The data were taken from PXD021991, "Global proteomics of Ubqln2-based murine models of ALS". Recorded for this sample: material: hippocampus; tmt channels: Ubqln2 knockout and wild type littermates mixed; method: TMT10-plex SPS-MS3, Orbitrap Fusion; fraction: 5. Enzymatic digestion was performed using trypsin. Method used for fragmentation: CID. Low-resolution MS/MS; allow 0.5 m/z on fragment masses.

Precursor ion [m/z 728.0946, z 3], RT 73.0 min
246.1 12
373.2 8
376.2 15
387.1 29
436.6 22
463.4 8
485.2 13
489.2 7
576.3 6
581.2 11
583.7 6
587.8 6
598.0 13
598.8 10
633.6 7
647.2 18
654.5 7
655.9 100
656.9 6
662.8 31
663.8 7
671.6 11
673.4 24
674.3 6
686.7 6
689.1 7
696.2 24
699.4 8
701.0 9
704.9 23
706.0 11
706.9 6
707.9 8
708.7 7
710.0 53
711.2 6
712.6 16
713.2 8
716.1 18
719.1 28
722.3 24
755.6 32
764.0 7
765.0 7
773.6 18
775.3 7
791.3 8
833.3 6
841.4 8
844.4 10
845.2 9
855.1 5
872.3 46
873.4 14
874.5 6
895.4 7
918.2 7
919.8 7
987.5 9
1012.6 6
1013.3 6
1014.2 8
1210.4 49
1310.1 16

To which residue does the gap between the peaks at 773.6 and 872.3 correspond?
For a gap of 98.7, the match is valine (V), with residue mass 99.1.

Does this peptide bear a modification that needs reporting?
Yes. On the peptide: a TMT 6/10/11-plex tag on the N-terminus, a TMT 6/10/11-plex tag on K1 and a TMT 6/10/11-plex tag on K14.

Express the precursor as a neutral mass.
2181.262 Da, i.e. (m/z − 1.00728) × 3.

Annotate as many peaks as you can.
655.9: y10++; 872.3: b4+; 755.6: b10++; 662.8: b8++; 387.1: b3++; 673.4: y4+; 722.3: prec-H2O+++; 436.6: b4++; 773.6: b3+; 376.2: y1+; 873.4: b4+ M+1; 485.2: b5++ or y7-H2O++; 987.5: y7+; 841.4: y6-NH3+; 489.2: y2+; 674.3: y4+ M+1; 576.3: y3+

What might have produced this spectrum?
(tmt)-K(tmt)GEVPPEEQGPSIK(tmt) [high, 99%]

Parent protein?
Protein unc-13 homolog A (Unc13a, Q4KUS2, Mus musculus), residues 1039 to 1052.

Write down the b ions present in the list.
b3, b4, b8 and b10.

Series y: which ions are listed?
y1, y2, y3, y4, y7 and y10.